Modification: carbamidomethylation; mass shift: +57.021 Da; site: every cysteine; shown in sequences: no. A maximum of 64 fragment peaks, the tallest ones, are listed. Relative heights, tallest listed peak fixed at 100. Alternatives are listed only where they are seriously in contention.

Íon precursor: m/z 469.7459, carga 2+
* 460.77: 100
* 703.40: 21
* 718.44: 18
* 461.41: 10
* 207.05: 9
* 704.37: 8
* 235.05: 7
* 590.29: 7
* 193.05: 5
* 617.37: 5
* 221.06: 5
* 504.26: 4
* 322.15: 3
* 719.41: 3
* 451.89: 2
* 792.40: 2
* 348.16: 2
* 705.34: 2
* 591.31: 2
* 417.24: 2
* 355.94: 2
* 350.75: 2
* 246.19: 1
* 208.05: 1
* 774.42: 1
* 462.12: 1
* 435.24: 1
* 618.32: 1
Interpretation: GYTIEEVK
Confidence in the match: high
Close rivals: none
Chemical formula: C42H67N9O15 | Intensity explained: 67% | Bonds covered: 5 of 7 | Protein match: Probable succinyl-CoA:3-ketoacid coenzyme A transferase subunit B (HNR31_002148, A0A7V9Z779) | Protein positions: 192-199 | Precursor neutral mass: 937.477 Da
Matched peaks:
193.05 a2
221.06 b2
246.19 y2
322.15 b3
417.24 b4-H2O
435.24 b4
460.77 precursor-H2O^2
504.26 y4
617.37 y5
618.32 y5 M+1
718.44 y6
719.41 y6 M+1
774.42 b7-H2O
792.40 b7

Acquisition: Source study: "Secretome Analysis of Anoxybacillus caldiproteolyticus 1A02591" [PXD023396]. Species of origin: Thermaerobacillus caldiproteolyticus. Experimental condition: strain: 1A02591; material: culture supernatant (secretome); medium: casein medium (0.3% casein, 0.2% yeast extract, artificial seawater, pH 7.5); time: 12 h growth at 55°C; extract: TCA/acetone precipitated proteins, trypsin digest; genome: JAEILW000000000. The protease here was trypsin. Measured on LTQ Orbitrap Elite (CID). Fragment m/z values are accurate only to about 0.5.